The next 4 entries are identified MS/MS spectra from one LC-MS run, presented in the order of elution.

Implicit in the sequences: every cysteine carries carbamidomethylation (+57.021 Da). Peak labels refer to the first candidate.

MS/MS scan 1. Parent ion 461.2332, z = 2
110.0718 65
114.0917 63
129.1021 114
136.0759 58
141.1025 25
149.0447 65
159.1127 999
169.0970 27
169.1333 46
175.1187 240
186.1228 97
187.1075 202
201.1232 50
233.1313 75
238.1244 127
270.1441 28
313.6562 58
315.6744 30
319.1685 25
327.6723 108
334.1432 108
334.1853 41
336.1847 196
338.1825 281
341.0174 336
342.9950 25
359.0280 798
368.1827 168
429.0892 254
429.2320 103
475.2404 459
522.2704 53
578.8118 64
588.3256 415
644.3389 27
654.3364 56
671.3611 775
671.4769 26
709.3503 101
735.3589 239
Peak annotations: 175.1187 = y1 | 338.1825 = y2 | 475.2404 = y3 | 588.3256 = y4 | 735.3589 = y5 | 368.1827 = y5^2+ | 187.1075 = b2 | 334.1432 = b3 | 671.3611 = y5-CH4SO | 336.1847 = y5-CH4SO^2+ | 169.0970 = b2-H2O | 270.1441 = b3-CH4SO | 159.1127 = a2 | 429.2320 = prec-CH4SO^2+ | 110.0718 = immonium H | 136.0759 = immonium Y
Possible peptides:
1. SVM[Oxidation]LHYR [99%]
Calculated mass: 920.4538 Da
Residues the ladder does not order: S1-V2

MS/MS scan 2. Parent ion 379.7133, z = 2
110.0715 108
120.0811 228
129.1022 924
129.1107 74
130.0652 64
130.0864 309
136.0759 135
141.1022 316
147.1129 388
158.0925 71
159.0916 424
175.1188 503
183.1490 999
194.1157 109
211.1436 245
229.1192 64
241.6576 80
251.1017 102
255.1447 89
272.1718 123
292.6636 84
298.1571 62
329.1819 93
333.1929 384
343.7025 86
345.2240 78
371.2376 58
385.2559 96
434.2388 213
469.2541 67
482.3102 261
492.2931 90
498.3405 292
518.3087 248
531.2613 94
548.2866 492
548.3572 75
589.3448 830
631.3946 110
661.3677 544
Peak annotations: 147.1129 = y1 | 333.1929 = y2 | 434.2388 = y3 | 548.2866 = y4 | 661.3677 = y5 | 211.1436 = b2 | 129.1022 = y1-H2O | 130.0864 = y1-NH3 | 531.2613 = y4-NH3 | 183.1490 = a2 | 329.1819 = internal LNT | 159.0916 = immonium W
Possible peptides:
1. PLNTWK [99%]
Calculated mass: 757.4123 Da
Residues the ladder does not order: none

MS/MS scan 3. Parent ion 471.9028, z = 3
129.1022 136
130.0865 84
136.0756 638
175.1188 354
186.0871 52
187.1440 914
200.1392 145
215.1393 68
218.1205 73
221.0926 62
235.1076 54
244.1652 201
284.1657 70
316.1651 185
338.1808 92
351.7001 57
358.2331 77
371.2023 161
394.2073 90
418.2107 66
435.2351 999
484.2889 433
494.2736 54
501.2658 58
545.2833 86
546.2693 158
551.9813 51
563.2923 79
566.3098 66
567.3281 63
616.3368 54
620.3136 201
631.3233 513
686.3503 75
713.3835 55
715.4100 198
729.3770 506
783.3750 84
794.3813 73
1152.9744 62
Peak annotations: 175.1188 = y1 | 338.1808 = y2 | 435.2351 = y3 | 218.1205 = y3^2+ | 563.2923 = y4 | 620.3136 = y5 | 783.3750 = y6 | 371.2023 = b3 | 484.2889 = b4 | 631.3233 = b5 | 316.1651 = b5^2+ | 794.3813 = b6 | 418.2107 = y3-NH3 | 545.2833 = y4-H2O | 546.2693 = y4-NH3 | 186.0871 = internal GQ | 221.0926 = internal YG | 136.0756 = immonium Y
Possible peptides:
1. DRVLM[Oxidation]YGQPYR [99%]
Calculated mass: 1412.6871 Da
Residues the ladder does not order: D1-V3

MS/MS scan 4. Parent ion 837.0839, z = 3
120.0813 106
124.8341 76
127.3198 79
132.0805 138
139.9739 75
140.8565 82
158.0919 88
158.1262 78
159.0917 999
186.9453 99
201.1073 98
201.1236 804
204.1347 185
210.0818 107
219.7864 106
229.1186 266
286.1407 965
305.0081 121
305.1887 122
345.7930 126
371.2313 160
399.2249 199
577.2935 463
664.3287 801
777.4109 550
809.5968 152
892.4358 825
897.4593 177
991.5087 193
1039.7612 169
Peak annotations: 204.1347 = y2 | 577.2935 = y6 | 664.3287 = y7 | 777.4109 = y8 | 892.4358 = y9 | 991.5087 = y10 | 229.1186 = b2 | 286.1407 = b3 | 399.2249 = b4 | 201.1236 = a2 | 371.2313 = a4 | 120.0813 = immonium F | 159.0917 = immonium W
Possible peptides:
1. DLGIFWLNAAETWVDISSNTAGK via the M+1 peak [90%]
Calculated mass: 2507.2333 Da
Residues the ladder does not order: D1-L2, F5-W13, S18-A21, G22-K23

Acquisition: Sample from Homo sapiens. Protease used: trypsin. Which fragmentation method? HCD.